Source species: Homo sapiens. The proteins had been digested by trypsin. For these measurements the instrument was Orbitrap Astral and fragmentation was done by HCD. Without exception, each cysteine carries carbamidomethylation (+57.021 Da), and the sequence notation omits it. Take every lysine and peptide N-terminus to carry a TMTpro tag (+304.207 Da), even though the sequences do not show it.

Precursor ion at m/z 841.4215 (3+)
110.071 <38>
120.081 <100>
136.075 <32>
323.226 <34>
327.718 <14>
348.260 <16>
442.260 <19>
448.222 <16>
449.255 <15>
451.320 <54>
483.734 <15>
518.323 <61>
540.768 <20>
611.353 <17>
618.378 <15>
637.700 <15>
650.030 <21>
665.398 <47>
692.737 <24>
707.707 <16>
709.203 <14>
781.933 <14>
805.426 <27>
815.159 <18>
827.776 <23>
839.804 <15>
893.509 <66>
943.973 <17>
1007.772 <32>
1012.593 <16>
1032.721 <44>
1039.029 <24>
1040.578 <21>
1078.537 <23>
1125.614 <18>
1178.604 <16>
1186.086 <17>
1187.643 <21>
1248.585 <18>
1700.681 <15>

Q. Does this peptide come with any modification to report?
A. No, there is none to report.

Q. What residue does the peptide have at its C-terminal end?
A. That is lysine (K).

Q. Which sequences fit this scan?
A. NVFVEFYAPWCGHCK - secure

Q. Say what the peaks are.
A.
imm. H: 110.071
imm. F: 120.081
imm. Y: 136.075
y1: 451.320
b2: 518.323
y2: 611.353
b3: 665.398
y4: 805.426
b5: 893.509
b6: 1040.578
y7: 1248.585

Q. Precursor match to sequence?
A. The computed m/z is 841.4250; the error is therefore -4.2 ppm.

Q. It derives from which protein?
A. Protein disulfide-isomerase (P4HB, P07237), residues 387 to 401.

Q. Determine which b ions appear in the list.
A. b2, b3, b5 and b6.

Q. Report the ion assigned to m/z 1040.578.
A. m/z 1040.578 corresponds to b6, i.e. the first 6 residues (NVFVEF), charge 1+.